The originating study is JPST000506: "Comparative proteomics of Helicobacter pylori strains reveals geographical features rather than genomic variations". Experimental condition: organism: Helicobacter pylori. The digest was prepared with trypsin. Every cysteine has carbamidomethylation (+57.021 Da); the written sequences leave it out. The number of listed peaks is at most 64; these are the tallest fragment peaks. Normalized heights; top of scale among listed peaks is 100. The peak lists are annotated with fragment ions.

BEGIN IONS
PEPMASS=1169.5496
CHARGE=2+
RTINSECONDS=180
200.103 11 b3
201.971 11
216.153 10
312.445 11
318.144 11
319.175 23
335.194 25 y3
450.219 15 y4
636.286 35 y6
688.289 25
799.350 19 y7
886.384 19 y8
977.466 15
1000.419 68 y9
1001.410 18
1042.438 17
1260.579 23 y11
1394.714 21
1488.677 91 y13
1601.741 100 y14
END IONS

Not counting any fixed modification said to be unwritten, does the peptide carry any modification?
Yes, it is modified: deamidation on Q17.

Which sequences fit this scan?
GAAFYQVINNFINSYGQ(deam)DTSK
Estimated probability: 95%
Other candidates: none in contention

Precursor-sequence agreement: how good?
The m/z calculates to 1169.5529, so the error is -2.9 ppm.

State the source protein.
TonB-dependent receptor (EC547_05170, A0AB37UZX8, Helicobacter pylori), residues 670 to 690; the same sequence is also encoded elsewhere (other genes: 39).

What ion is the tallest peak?
What appears at m/z 1601.741 is y14, namely the last 14 residues (INNFINSYGQDTSK), charge 1+.

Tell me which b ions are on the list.
b3.